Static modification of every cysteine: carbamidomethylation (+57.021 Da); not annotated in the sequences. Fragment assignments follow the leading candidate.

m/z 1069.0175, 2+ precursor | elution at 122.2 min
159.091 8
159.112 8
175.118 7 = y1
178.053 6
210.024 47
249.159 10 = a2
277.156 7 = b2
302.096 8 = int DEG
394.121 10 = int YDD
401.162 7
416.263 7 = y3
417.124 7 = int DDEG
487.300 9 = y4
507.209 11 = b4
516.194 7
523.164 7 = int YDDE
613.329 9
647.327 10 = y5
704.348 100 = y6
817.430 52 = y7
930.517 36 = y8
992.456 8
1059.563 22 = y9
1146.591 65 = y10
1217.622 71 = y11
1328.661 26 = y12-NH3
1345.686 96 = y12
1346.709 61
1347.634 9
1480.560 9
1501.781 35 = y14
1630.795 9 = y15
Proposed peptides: {"IYDDEGVQASELIGCAQIR": "high"}
Calculated mass: 2136.0157 Da | Error: +2.2 ppm | Explained intensity: 77% | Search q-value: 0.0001 | Observed mass: 2136.020 Da | Residues the ladder does not order: I1-Y2, G6-V7, Q17-I18

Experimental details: Sampled organism(s): Arabidopsis thaliana. The protein sample was treated with trypsin for digestion. Acquired on Q Exactive.